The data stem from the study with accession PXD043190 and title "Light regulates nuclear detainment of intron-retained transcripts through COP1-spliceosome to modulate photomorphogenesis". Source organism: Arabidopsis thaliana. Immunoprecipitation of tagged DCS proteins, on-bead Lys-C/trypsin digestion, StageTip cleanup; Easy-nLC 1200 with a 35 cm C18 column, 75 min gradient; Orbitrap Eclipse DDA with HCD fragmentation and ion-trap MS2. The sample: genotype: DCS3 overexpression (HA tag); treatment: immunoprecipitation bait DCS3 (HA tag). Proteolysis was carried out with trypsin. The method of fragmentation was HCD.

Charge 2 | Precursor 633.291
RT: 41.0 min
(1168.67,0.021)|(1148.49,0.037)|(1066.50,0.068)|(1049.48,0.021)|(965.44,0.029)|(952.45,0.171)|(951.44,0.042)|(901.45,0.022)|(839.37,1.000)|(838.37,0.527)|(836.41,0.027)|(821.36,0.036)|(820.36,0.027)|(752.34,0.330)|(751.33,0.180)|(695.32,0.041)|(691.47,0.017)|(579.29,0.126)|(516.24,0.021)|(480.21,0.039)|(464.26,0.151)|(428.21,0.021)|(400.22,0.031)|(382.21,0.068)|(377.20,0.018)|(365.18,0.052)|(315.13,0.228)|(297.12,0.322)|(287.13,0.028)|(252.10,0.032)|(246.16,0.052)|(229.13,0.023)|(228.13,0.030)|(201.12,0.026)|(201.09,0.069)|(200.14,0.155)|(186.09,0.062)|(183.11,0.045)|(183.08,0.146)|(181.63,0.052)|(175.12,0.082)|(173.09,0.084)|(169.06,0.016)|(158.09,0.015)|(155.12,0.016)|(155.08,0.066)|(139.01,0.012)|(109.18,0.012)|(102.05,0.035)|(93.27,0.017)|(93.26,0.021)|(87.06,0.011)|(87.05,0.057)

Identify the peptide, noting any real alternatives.
EANISGDDAFAR
Match probability: 0.99

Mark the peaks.
838.37 [y8], 297.12 [b3-18], 315.13 [b3], 751.33 [y7], 200.14 [internal NI-28], 464.26 [y4], 183.08 [b2-18], 579.29 [y5], 173.09 [a2], 175.12 [y1], 201.09 [b2], 186.09 [internal AN], 87.05 [imm. N], 246.16 [y2], 183.11 [internal IS-18], 951.44 [y9], 102.05 [a1], 400.22 [a4], 228.13 [internal NI], 287.13 [a3], 820.36 [y8-18], 201.12 [internal IS], 428.21 [b4], 158.09 [y1-17]

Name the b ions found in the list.
b2, b3 and b4.

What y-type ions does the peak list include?
y1, y2, y4, y5, y7, y8 and y9.

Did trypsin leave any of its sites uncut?
None.